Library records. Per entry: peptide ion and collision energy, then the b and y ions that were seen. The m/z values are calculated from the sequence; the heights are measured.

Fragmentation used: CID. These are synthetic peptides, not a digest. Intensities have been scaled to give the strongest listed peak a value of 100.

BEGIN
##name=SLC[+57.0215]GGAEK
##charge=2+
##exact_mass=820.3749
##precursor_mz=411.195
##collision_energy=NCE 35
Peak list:
147.113	2.6% "y1";
201.123	36.4% "b2";
231.121	2.2% "y5^2";
276.155	1.6% "y2";
311.137	15.6% "y6^2";
347.193	2.9% "y3";
361.154	7.1% "b3";
367.679	4.8% "y7^2";
404.214	3.7% "y4";
418.175	0.6% "b4";
461.235	22.2% "y5";
475.197	0.4% "b5";
546.234	3.4% "b6";
621.266	100.0% "y6";
675.277	3.0% "b7";
734.350	0.4% "y7"
END

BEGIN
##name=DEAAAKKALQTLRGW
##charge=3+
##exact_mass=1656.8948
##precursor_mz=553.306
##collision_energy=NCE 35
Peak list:
205.097	0.9% "y1";
245.077	47.6% "b2";
262.119	1.7% "y2";
266.156	0.1% "y4^2";
293.645	0.1% "b6^2";
316.114	30.1% "b3";
357.693	0.2% "b7^2";
387.151	8.8% "b4";
393.211	0.5% "b8^2";
418.220	7.5% "y3";
437.251	2.1% "y7^2";
449.753	3.8% "b9^2";
458.188	4.3% "b5";
513.783	3.0% "b10^2";
531.304	14.4% "y4";
536.817	19.9% "y9^2";
564.306	0.5% "b11^2";
586.283	0.5% "b6";
600.864	23.6% "y10^2";
620.848	0.3% "b12^2";
632.352	48.5% "y5";
636.383	57.8% "y11^2";
671.901	77.8% "y12^2";
698.899	19.5% "b13^2";
707.420	100.0% "y13^2";
714.378	3.1% "b7";
727.410	3.6% "b14^2";
760.410	25.6% "y6";
771.941	1.2% "y14^2";
785.415	3.1% "b8";
873.494	8.0% "y7";
898.499	4.0% "b9";
944.531	12.7% "y8";
1026.558	0.4% "b10";
1072.626	5.5% "y9";
1127.605	0.1% "b11";
1200.721	0.1% "y10";
1240.690	0.1% "b12";
1271.758	0.1% "y11"
END

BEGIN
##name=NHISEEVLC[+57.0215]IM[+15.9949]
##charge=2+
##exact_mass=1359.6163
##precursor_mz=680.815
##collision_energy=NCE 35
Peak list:
252.109	1.2% "b2";
279.137	26.7% "y2";
291.138	0.1% "b5^2";
365.193	2.4% "b3";
405.193	0.6% "b7^2";
439.168	61.8% "y3";
452.225	1.9% "b4";
461.735	2.3% "b8^2";
541.750	15.8% "b9^2";
552.252	68.0% "y4";
581.268	6.0% "b5";
598.292	13.2% "b10^2";
623.794	2.1% "y10^2";
651.320	13.3% "y5";
710.310	14.6% "b6";
780.363	5.8% "y6";
809.379	73.7% "b7";
909.406	2.9% "y7";
922.463	100.0% "b8";
996.438	3.3% "y8";
1082.494	61.6% "b9";
1109.522	1.4% "y9";
1195.578	55.8% "b10";
1246.581	1.0% "y10"
END

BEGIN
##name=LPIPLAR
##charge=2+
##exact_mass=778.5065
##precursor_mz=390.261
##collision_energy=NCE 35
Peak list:
175.119	1.3% "y1";
211.144	30.8% "b2";
228.650	5.4% "y4^2";
246.156	0.6% "y2";
285.192	13.8% "y5^2";
324.228	23.7% "b3";
333.719	62.6% "y6^2";
359.240	2.2% "y3";
421.281	0.4% "b4";
456.293	100.0% "y4";
534.365	0.4% "b5";
569.377	27.0% "y5";
605.402	0.7% "b6";
666.430	9.6% "y6"
END

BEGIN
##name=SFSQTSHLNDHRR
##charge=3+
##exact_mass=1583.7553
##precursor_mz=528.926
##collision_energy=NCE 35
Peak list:
166.114	0.1% "y2^2";
175.119	1.1% "y1";
235.108	17.1% "b2";
292.157	0.4% "y4^2";
322.140	1.4% "b3";
331.220	0.2% "y2";
349.178	0.5% "y5^2";
388.172	0.1% "b7^2";
405.720	1.4% "y6^2";
444.714	0.2% "b8^2";
450.198	0.5% "b4";
468.279	2.3% "y3";
474.250	2.2% "y7^2";
501.736	1.3% "b9^2";
517.766	9.7% "y8^2";
551.246	0.4% "b5";
559.249	3.1% "b10^2";
568.289	11.5% "y9^2";
583.306	0.1% "y4";
627.779	0.2% "b11^2";
632.319	14.3% "y10^2";
638.278	0.3% "b6";
675.835	100.0% "y11^2";
697.349	0.4% "y5";
705.829	1.9% "b12^2";
749.369	1.3% "y12^2";
775.337	0.4% "b7";
810.433	0.1% "y6";
888.421	0.2% "b8";
1002.464	0.1% "b9";
1117.491	3.8% "b10"
END

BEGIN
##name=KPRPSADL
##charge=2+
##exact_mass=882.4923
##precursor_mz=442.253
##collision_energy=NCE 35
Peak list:
132.102	2.9% "y1";
226.155	2.7% "b2";
240.158	0.1% "b4^2";
247.129	5.2% "y2";
318.166	0.4% "y3";
319.193	2.1% "b6^2";
329.680	0.3% "y6^2";
376.706	100.0% "b7^2";
378.206	7.2% "y7^2";
382.256	6.1% "b3";
405.198	3.0% "y4";
479.309	0.6% "b4";
502.251	8.5% "y5";
566.341	1.2% "b5";
637.378	6.2% "b6";
658.352	5.4% "y6";
752.405	5.8% "b7";
755.405	39.3% "y7"
END

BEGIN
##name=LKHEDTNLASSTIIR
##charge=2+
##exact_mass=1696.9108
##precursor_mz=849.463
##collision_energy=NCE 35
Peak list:
242.186	0.7% "b2";
288.203	1.9% "y2";
374.222	0.5% "y7^2";
379.245	1.5% "b3";
401.287	3.2% "y3";
476.248	1.2% "b8^2";
502.335	3.1% "y4";
508.288	3.8% "b4";
538.309	1.7% "y10^2";
555.283	1.6% "b10^2";
589.367	7.0% "y5";
623.315	15.2% "b5";
649.323	0.9% "b12^2";
660.344	1.1% "y12^2";
676.399	20.9% "y6";
724.362	4.9% "b6";
728.873	100.0% "y13^2";
747.436	26.5% "y7";
762.407	0.6% "b14^2";
792.921	14.0% "y14^2";
838.405	4.0% "b7";
860.520	10.9% "y8";
951.489	9.6% "b8";
974.563	10.9% "y9";
1022.527	10.5% "b9";
1075.611	34.0% "y10";
1109.559	4.9% "b10";
1190.638	37.1% "y11";
1196.591	0.8% "b11";
1297.638	1.0% "b12";
1319.680	27.1% "y12";
1410.722	2.7% "b13";
1456.739	10.4% "y13";
1523.806	4.4% "b14"
END

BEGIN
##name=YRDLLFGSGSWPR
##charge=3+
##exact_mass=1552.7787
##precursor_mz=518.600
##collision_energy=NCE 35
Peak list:
175.119	3.2% "y1";
218.103	0.3% "b3^2";
229.629	4.9% "y3^2";
272.172	38.0% "y2";
273.145	7.8% "y4^2";
274.645	0.9% "b4^2";
301.656	4.4% "y5^2";
320.172	1.5% "b2";
331.187	14.2% "b5^2";
345.172	16.4% "y6^2";
373.683	40.8% "y7^2";
404.721	66.7% "b6^2";
433.232	27.7% "b7^2";
435.199	2.4% "b3";
447.217	45.3% "y8^2";
458.251	47.7% "y3";
476.748	52.5% "b8^2";
503.759	6.6% "y9^2";
505.259	46.4% "b9^2";
545.283	40.6% "y4";
548.283	40.4% "b4";
548.775	40.4% "b10^2";
602.305	55.3% "y5";
617.814	1.6% "y11^2";
641.814	42.7% "b11^2";
661.367	100.0% "b5";
689.337	17.5% "y6";
690.341	9.3% "b12^2";
746.358	40.0% "y7";
808.435	62.7% "b6";
865.457	12.8% "b7";
893.426	5.3% "y8";
952.489	4.1% "b8";
1009.510	2.6% "b9";
1096.542	0.7% "b10";
1282.621	0.1% "b11"
END

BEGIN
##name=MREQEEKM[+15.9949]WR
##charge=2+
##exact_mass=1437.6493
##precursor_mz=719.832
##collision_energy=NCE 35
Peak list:
288.149	13.6% "b2";
361.198	13.2% "y2";
383.189	1.3% "y5^2";
417.191	10.0% "b3";
508.234	5.8% "y3";
511.740	1.6% "y7^2";
636.329	58.9% "y4";
654.312	12.2% "y9^2";
674.293	56.3% "b5";
765.371	27.8% "y5";
803.335	100.0% "b6";
894.414	3.6% "y6";
931.430	24.6% "b7";
1022.472	20.5% "y7";
1078.466	2.1% "b8";
1151.515	17.7% "y8";
1264.545	14.7% "b9"
END

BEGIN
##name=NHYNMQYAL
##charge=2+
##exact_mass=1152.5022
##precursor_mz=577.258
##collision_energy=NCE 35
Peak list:
203.139	6.5% "y2";
252.109	0.6% "b2";
265.111	0.1% "b4^2";
330.632	0.3% "b5^2";
366.202	7.2% "y3";
394.661	0.6% "b6^2";
415.172	0.7% "b3";
476.193	21.3% "b7^2";
494.261	11.0% "y4";
511.711	100.0% "b8^2";
520.237	4.0% "y8^2";
529.215	1.9% "b4";
625.301	1.1% "y5";
660.256	4.2% "b5";
739.344	0.2% "y6";
788.314	12.8% "b6";
902.408	0.7% "y7";
951.378	15.8% "b7";
1022.415	8.9% "b8";
1039.467	0.3% "y8"
END